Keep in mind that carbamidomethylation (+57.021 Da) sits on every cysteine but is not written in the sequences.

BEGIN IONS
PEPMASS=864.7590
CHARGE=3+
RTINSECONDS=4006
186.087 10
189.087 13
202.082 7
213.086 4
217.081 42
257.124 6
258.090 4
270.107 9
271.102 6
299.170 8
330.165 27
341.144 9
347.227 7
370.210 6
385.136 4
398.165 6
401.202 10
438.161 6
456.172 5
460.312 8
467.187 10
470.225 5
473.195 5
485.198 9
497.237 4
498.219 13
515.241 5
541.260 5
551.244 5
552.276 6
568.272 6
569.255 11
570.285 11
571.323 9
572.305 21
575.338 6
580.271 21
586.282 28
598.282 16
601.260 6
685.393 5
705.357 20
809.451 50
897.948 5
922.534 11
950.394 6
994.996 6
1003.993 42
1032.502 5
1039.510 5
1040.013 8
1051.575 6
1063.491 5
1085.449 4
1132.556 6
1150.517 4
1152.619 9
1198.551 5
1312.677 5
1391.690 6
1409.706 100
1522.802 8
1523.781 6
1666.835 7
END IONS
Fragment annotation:
ion	m/z
y_3	347.23
y_4	460.31
y_5	575.34
y_7	809.45
y_8	922.53
y_9	1051.58
y_10	1152.62
y_12	1409.71
y_12++	705.36
y_13	1522.80
y_15	1666.84
y_17++	897.95
y_19++	1003.99
y_20++	1039.51
b_2	217.08
b_3	330.17
b_4	401.20
b_5	515.24
b_6	586.28
y_12-H2O	1391.69
y_19-H2O++	995.00
b_5-H2O	497.24
b_5-NH3	498.22
b_6-H2O	568.27
b_6-NH3	569.26
a_2	189.09
internal AN	186.09
internal PD	213.09
internal ANA	257.12
internal PC	258.09
internal PDG	270.11
internal IAN	299.17
internal APDG	341.14
internal IANA	370.21
internal NAPD	398.17
internal PDGAGS	485.20
internal PCTEL	601.26
y_20++ 13C	1040.01
Peptide: SEIANAPDGAGSLPCTELPHDLSLK
Assignment confidence: confident, 99%
PTMs: only the fixed ones
Error: +0.6 ppm
Share of listed intensity explained: 74%
Source protein: Reticulon-4 (RTN4, Q9NQC3)
Species: Homo sapiens

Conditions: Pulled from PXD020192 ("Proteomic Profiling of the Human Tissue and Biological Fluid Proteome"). Organism(s): Homo sapiens. Sample conditions: material: frontal cortex; clinical group: normal. Digestion enzyme: trypsin. Setup: Q Exactive HF, HCD.